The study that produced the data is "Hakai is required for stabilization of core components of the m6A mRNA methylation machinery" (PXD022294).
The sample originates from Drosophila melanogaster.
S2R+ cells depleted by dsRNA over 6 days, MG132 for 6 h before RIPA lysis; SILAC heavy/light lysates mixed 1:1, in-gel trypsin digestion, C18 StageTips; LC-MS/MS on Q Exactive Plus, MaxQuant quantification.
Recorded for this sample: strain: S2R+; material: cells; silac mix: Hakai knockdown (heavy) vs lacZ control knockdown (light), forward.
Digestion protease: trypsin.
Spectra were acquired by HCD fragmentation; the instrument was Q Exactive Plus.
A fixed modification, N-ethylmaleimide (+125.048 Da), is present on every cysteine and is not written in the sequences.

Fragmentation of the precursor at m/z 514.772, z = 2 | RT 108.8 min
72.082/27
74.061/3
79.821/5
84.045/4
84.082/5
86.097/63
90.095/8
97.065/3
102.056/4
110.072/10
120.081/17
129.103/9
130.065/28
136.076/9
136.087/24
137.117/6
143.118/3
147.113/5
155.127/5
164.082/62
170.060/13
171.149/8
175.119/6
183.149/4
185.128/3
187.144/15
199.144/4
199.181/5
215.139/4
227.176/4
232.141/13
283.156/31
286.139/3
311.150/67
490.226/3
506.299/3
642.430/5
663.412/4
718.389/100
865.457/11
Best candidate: [Delta:H(2)C(2)]-HFPFLEGR (highly likely)
Modified residues: an acetaldehyde adduct on the N-terminus | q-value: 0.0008 | Source protein: Protein ROP (Rop, Q07327) | Position in protein: 506-513 | Species: Drosophila melanogaster
Peaks accounted for: 175.119 y1, 232.141 y2, 718.389 y6, 865.457 y7, 164.082 b1, 311.150 b2, 136.087 a1, 283.156 a2, 84.045 immonium E-H2O, 86.097 immonium L/I, 102.056 immonium E, 110.072 immonium H, 120.081 immonium F